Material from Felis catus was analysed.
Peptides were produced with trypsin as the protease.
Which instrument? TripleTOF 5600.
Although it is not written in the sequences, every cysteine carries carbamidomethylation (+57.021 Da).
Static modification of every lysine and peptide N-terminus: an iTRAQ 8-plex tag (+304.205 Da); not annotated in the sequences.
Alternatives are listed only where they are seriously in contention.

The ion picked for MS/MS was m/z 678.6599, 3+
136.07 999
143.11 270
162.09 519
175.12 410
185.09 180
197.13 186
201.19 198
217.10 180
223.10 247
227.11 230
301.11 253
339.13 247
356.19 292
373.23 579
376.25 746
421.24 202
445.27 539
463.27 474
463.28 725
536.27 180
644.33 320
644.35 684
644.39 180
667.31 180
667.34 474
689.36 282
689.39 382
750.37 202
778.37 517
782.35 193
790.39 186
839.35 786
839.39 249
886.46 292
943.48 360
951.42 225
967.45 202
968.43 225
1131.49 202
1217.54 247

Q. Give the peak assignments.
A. 175.12 [y1 +R], 373.23 [y3 +PT], 536.27 [y4 +Y], 667.34 [y5 +M], 782.35 [y6 +D], 1217.54 [y10], 376.25 [b1 +A], 463.28 [b2 +S], 689.39 [b4 +PE], 356.19 [y3-NH3], 445.27 [b2-H2O], 886.46 [b6-H2O], 185.09 [SP internal], 227.11 [PE internal], 136.07 [immonium Y]

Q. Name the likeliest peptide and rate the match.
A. ASPEQSYQGDMYPTR
Confidence: 0.99

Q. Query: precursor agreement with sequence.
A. m/z (calc) = 678.6562; error = +5.5 ppm.

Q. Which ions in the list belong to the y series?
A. y1, y3, y4, y5, y6 and y10.

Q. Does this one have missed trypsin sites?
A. No.

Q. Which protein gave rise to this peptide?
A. G-protein coupled receptors family 3 profile domain-containing protein (GPRC5C, A0ABI8AC25), residues 406 to 420.